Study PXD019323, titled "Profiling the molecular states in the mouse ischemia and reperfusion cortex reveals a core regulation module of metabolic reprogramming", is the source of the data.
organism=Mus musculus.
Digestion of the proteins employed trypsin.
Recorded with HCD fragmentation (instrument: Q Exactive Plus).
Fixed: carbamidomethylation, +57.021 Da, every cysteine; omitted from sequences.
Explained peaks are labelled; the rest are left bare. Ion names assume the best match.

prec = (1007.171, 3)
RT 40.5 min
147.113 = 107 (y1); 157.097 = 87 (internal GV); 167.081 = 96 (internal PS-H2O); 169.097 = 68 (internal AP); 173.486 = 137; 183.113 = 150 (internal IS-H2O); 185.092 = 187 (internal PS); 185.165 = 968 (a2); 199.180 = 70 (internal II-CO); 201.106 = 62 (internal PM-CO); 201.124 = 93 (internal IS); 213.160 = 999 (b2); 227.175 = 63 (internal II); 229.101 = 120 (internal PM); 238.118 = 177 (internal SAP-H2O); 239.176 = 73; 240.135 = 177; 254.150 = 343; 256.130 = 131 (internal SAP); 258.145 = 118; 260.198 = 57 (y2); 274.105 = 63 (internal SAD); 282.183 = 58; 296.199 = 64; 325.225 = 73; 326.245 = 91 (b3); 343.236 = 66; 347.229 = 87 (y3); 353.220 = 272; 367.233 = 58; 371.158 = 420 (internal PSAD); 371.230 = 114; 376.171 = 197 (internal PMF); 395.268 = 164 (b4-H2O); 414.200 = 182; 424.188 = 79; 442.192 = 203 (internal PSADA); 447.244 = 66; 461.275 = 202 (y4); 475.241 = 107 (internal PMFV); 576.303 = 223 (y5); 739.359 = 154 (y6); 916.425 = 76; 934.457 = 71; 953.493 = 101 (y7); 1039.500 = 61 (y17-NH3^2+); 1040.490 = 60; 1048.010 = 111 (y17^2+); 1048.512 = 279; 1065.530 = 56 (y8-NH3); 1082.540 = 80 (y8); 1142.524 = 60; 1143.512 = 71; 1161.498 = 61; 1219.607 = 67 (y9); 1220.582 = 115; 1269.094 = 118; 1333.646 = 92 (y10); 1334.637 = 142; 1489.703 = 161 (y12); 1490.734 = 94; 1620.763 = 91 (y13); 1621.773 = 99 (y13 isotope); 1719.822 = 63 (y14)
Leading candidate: VIISAPSADAPMFVMGVNHEK(+86.04)YDNSLK (prob. 90%)
Modifications: hydroxyisobutyrylation on K21
Molecular formula: C134H211N33O42S2
Explained intensity: 68%
Bond coverage: 16 of 26
Measured neutral mass: 3018.491 Da
Stretches of unproven order: V1-I2, S4-A10, P11-F13, G16-V17